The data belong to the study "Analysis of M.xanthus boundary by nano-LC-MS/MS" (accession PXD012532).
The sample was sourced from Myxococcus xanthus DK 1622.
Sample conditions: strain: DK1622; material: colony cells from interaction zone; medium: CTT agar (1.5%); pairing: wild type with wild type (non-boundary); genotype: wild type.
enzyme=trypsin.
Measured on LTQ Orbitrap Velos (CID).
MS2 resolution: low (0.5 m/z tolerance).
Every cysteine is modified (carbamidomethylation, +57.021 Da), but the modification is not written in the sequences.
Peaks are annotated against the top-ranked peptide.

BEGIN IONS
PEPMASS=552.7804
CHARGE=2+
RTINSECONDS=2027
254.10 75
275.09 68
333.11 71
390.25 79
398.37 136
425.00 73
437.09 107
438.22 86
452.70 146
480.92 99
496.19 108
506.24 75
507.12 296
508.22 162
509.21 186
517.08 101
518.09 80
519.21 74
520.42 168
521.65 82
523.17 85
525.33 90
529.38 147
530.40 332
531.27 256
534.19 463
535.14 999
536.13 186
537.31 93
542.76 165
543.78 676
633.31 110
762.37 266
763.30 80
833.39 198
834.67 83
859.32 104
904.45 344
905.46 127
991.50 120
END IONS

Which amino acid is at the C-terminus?
Lysine [K].

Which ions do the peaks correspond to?
254.10 = b3-H2O | 333.11 = y3 | 390.25 = y4 | 452.70 = y9++ | 496.19 = y10++ | 543.78 = prec-H2O++ | 633.31 = y6 | 762.37 = y7 | 763.30 = y7 iso1 | 833.39 = y8 | 859.32 = b9 | 904.45 = y9 | 905.46 = y9 iso1 | 991.50 = y10

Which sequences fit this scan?
LSAAENEGSVK (99%)

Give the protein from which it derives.
Type IV pilus secretin PilQ (pilQ, Q1D0B4), residues 734 to 744.

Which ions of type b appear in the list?
b9.

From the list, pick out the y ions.
y3, y4, y6, y7, y8, y9 and y10.